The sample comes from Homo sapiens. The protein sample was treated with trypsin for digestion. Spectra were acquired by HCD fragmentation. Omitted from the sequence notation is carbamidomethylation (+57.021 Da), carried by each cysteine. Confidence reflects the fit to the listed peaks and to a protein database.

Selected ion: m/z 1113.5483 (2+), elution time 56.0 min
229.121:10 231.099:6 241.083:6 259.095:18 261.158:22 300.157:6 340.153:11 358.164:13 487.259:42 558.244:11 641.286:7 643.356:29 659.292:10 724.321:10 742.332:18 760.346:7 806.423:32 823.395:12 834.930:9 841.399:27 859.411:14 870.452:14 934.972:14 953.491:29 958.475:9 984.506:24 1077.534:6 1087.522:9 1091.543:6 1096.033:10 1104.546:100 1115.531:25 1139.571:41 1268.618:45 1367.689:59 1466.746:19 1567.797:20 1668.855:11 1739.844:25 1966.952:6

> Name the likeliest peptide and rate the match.
EEVEATTVVEWFYRPEGGK (confident)

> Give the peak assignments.
229.121 int(EV), 231.099 a2, 241.083 b2-H2O, 259.095 b2, 261.158 y3, 300.157 int(VEA), 340.153 b3-H2O, 358.164 b3, 487.259 y5, 558.244 b5, 641.286 b6-H2O, 643.356 y6, 659.292 b6, 742.332 b7-H2O, 760.346 b7, 806.423 y7, 834.930 y14++, 841.399 b8-H2O, 859.411 b8, 870.452 y15++, 934.972 y16++, 953.491 y8, 958.475 b9, 984.506 y17++, 1087.522 b10, 1104.546 p-H2O++, 1139.571 y9, 1268.618 y10, 1367.689 y11, 1466.746 y12, 1567.797 y13, 1668.855 y14, 1739.844 b14

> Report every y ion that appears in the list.
y3, y5, y6, y7, y8, y9, y10, y11, y12, y13, y14, y15, y16 and y17.

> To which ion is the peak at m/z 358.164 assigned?
Identity of m/z 358.164: b3 - the first 3 residues (EEV), charge 1+.